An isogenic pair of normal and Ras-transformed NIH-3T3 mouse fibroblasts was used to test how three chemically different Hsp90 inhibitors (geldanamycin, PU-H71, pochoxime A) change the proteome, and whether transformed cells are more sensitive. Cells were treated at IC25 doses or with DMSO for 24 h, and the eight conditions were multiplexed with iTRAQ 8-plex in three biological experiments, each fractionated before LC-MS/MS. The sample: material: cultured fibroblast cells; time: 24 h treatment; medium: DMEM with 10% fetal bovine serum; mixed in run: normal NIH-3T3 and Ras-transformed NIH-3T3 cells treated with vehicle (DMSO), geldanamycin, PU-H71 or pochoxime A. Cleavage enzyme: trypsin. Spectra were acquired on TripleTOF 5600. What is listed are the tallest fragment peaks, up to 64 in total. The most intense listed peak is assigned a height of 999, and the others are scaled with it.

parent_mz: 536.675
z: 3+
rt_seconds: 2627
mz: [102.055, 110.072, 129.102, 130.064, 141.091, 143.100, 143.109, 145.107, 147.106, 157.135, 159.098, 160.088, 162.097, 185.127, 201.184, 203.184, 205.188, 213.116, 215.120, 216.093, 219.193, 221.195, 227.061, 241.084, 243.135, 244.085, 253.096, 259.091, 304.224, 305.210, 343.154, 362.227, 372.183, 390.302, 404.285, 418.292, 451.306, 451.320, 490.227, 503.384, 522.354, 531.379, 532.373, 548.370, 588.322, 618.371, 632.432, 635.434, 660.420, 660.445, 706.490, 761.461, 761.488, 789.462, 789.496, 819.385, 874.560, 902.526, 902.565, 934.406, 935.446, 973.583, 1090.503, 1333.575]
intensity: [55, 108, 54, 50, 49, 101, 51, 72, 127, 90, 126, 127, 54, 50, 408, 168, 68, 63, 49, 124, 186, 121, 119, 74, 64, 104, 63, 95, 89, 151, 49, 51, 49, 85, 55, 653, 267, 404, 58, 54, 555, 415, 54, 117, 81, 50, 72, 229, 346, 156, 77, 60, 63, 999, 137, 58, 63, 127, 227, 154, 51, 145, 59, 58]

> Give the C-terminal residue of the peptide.
K, lysine.

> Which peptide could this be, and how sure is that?
(itraq8)-LIEELAIAK(itraq8)
Assignment confidence: secure, 99%

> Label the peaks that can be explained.
451.320,y_1
522.354,y_2
635.434,y_3
706.490,y_4
418.292,b_1
531.379,b_2
660.420,b_3
789.462,b_4
902.565,b_5
973.583,b_6
390.302,a_1
503.384,a_2
632.432,a_3
185.127,internal LA
243.135,internal IE
259.091,internal EE
102.055,imm(E)
305.210,tag ion

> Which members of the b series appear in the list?
b1, b2, b3, b4, b5 and b6.

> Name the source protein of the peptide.
RUN and FYVE domain-containing protein 2 (Rufy2, Q8R4C2), residues 237 to 245.